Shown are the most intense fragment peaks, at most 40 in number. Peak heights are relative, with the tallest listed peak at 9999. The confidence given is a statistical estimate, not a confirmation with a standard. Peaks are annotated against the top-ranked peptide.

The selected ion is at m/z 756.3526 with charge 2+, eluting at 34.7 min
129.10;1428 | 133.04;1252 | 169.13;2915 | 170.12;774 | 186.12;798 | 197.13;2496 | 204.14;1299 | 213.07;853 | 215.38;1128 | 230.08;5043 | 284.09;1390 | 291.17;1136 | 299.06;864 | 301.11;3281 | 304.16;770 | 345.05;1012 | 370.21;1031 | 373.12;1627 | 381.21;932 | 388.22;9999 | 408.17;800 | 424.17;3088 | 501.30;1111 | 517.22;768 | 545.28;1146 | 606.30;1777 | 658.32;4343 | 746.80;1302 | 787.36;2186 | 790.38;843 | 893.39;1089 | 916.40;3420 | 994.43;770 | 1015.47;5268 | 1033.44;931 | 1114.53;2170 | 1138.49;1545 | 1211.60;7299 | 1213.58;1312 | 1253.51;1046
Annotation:
y2	304.16
y5	658.32
y6	787.36
y7	916.40
y8	1015.47
y9	1114.53
y10	1211.60
y10(2+)	606.30
b2	230.08
b3	301.11
b3-NH3	284.09
int PV-CO	169.13
int PV	197.13
Possible identities:
- NDAPVVEEPQEER [99%]
Modified residues: none
Formula: C62H98N18O26
Calculated mass: 1510.6900 Da
Precursor mass error: +0.5 ppm
Matched intensity: 52%
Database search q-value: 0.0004
Residues the ladder does not order: N1-D2, P9-E11, E12-R13

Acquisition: Cleaved with trypsin. The peptide ions were fragmented by HCD; the mass spectrometer was Q Exactive HF.